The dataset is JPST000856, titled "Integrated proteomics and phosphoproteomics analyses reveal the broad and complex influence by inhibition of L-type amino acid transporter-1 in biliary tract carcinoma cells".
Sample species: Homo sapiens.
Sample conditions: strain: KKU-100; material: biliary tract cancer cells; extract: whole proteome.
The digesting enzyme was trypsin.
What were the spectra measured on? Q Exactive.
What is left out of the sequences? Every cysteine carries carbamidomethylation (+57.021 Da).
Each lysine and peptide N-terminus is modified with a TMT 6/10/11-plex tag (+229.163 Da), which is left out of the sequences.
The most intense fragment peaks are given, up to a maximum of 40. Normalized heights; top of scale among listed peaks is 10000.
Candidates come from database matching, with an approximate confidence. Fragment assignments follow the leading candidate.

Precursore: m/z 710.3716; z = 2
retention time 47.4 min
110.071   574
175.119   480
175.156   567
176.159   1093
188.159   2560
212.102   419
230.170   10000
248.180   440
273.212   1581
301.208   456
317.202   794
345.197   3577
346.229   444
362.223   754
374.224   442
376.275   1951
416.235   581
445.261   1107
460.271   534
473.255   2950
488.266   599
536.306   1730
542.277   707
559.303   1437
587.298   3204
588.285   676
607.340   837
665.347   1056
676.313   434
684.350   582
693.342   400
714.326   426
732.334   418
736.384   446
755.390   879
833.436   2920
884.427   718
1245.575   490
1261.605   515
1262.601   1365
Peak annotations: cleaved tag 230.170, b1 345.197, b3 587.298, b2 473.255, y5 833.436, y1 376.275, y2 536.306, a3 559.303, a2 445.261, y3 665.347, b5 755.390, a1 317.202, b6 884.427, b4 684.350, y4 736.384, int NP 212.102
Candidate: DQNPAECK
Conf.: confident
Elemental formula: C53[13C]8H100N14[15N]2O20S
Theoretical neutral mass: 1418.7230 Da
Intensity explained: 66%
Cleavages seen: 7 of 7
Protein match: Nucleosome assembly protein 1-like 1 (NAP1L1, P55209)
Residues: 382-389
Protein's organism: Homo sapiens
Measured neutral mass: 1418.729 Da